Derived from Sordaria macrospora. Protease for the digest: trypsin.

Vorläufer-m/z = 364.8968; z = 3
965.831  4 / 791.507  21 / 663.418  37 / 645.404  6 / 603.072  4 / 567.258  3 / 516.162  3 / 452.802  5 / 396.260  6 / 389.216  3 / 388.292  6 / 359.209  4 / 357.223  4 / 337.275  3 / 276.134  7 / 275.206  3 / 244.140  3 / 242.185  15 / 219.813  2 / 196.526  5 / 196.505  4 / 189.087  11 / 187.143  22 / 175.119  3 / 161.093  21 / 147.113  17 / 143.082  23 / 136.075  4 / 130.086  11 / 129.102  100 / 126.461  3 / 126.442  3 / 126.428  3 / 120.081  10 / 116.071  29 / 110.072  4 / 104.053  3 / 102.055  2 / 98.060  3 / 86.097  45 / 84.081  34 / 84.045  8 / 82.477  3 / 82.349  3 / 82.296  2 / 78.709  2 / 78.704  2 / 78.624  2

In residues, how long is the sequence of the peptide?
Number of residues: 9.

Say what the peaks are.
147.113 → y1
275.206 → y2
388.292 → y3
663.418 → y5
791.507 → y6
396.260 → y6++
452.802 → y7++
189.087 → b2
129.102 → y1-H2O
130.086 → y1-NH3
161.093 → a2
389.216 → internal FQL
84.045 → imm. Q-NH3
84.081 → imm. K-NH3
86.097 → imm. L/I
120.081 → imm. F

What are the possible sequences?
- STIKFQLKK: secure, 99%

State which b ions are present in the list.
b2.

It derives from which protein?
Ribosomal protein (SMACR_06705, A0A8S8ZX73), residues 153 to 161.

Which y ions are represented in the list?
y1, y2, y3, y5, y6 and y7.

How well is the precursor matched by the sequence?
Compared with the calculated m/z (364.8974), the error amounts to -1.6 ppm.